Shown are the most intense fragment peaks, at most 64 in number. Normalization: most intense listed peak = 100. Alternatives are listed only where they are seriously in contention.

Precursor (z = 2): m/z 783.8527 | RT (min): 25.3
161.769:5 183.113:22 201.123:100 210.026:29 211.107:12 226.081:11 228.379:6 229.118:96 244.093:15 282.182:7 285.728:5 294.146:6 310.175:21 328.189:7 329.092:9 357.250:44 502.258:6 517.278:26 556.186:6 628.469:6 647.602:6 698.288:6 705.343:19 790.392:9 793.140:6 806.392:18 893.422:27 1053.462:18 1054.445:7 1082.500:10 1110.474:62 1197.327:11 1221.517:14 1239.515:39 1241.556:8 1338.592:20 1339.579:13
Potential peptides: {"EVVEGC[Carbamidomethyl]STGMC[Carbamidomethyl]PLK": "99%"}
Chemical formula: C63H107N17O23S3
Calculated mass: 1565.6888 Da
Share of listed intensity explained: 71%
Bond coverage: 9 of 13
Measured neutral mass: 1565.691 Da
Fragment assignments: [(357.250, "y3"), (517.278, "y4"), (705.343, "y6"), (806.392, "y7"), (893.422, "y8"), (1053.462, "y9"), (1110.474, "y10"), (1239.515, "y11"), (1338.592, "y12"), (229.118, "b2"), (328.189, "b3"), (1221.517, "y11-H2O"), (211.107, "b2-H2O"), (310.175, "b3-H2O"), (201.123, "a2")]

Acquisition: Recorded for this sample: organism: Plasmodium falciparum. Proteins were subjected to digestion with trypsin. The experiment used HCD for fragmentation.